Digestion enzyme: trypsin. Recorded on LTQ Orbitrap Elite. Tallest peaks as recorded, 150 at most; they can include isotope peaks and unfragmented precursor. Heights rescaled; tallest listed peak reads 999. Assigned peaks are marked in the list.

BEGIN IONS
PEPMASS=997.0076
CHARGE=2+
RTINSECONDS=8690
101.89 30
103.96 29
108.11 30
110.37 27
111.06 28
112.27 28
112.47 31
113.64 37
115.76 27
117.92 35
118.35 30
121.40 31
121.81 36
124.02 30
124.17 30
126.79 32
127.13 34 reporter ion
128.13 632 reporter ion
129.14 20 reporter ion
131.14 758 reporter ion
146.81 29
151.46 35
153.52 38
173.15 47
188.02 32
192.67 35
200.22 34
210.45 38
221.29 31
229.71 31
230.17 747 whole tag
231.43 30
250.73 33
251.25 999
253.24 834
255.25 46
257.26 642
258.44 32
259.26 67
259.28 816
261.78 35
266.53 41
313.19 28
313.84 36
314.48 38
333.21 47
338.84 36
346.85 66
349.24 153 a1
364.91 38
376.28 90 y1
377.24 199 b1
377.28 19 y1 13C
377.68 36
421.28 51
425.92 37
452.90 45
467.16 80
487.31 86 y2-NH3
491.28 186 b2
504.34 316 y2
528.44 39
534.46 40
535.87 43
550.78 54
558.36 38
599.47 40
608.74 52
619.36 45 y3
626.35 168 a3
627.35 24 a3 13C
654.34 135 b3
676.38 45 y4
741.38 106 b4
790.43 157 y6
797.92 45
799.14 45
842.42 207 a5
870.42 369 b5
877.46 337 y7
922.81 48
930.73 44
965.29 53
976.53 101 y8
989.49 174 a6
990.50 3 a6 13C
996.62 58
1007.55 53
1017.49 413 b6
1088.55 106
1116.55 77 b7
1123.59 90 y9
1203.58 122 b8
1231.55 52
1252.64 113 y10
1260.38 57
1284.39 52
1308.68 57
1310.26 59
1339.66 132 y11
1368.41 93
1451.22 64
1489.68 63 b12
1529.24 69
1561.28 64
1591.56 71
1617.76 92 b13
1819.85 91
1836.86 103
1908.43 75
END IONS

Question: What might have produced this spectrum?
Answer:
1. [+229.1629]-FNYSEFVSGGGDQK[+229.1629], probability 99%

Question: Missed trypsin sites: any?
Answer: None.

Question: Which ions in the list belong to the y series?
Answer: y1, y2, y3, y4, y6, y7, y8, y9, y10 and y11.

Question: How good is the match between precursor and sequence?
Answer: The mass error is +0.6 ppm, as the calculated m/z is 997.0070.